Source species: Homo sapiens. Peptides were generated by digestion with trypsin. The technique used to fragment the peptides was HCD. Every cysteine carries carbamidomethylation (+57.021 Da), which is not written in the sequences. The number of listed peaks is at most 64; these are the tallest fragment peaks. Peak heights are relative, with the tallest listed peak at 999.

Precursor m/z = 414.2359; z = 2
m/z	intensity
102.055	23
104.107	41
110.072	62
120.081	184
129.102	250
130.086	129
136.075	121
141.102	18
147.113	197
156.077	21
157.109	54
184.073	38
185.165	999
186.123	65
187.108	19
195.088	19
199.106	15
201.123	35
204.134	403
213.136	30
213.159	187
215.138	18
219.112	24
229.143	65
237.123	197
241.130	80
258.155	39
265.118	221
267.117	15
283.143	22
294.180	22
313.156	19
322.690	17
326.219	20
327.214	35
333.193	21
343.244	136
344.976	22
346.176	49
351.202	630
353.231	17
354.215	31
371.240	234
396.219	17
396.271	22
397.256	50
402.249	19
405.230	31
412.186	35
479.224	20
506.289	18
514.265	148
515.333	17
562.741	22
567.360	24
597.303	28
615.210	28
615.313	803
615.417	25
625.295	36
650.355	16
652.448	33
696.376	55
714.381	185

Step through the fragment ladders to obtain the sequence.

The precursor has m/z 414.2359 and charge 2+, which gives a neutral mass of 826.457 Da.

y series, reading in from the C-terminus, initial value water plus a proton (19.018):
y1 147.113: +128.095 = K
y2 204.134: +57.021 = G
y3 351.202: +147.068 = F
y4 514.265: +163.063 = Y
y5 615.313: +101.048 = T
y6 714.381: +99.068 = V
MH+ minus the last y ion: 113.08 = L/I

It matches LVTYFGK, which is 826.459 Da by calculation. Telling L from I takes more than these masses.

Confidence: very strong, 99%
Matched peaks: 185.165 a2, 615.313 y5, 351.202 y3, 204.134 y2, 129.102 y1-H2O, 265.118 int. TY, 237.123 int. TY-CO, 147.113 y1, 213.159 b2, 714.381 y6, 120.081 immonium F, 514.265 y4, 130.086 y1-NH3, 136.075 immonium Y, 186.123 y2-H2O, 696.376 y6-H2O, 412.186 int. TYF, 201.123 int. VT, 405.230 prec-H2O++, 597.303 y5-H2O, 333.193 y3-H2O, 187.108 y2-NH3